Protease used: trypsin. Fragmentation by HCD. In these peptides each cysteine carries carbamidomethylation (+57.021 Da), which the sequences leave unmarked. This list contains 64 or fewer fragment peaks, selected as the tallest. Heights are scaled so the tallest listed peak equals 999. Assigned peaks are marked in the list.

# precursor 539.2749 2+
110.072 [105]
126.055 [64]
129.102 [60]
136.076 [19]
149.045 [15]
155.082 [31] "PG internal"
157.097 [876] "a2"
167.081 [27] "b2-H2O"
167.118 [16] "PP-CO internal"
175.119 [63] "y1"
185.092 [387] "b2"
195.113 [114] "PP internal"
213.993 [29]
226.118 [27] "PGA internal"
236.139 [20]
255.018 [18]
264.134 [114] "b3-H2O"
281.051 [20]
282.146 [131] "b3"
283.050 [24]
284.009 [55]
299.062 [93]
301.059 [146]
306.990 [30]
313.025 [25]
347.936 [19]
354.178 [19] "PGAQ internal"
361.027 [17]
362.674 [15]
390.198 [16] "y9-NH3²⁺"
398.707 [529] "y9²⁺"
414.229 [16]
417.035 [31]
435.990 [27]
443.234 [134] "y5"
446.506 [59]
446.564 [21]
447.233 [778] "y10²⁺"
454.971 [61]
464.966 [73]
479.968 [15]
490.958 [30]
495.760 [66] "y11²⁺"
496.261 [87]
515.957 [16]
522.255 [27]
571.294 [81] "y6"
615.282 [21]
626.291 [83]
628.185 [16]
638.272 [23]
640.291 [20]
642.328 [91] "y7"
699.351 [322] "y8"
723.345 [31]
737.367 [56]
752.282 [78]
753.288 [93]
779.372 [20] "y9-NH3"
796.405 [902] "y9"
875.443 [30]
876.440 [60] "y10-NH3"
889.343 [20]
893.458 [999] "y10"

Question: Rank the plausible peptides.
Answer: SPPPGAQGGGPR, probability 99%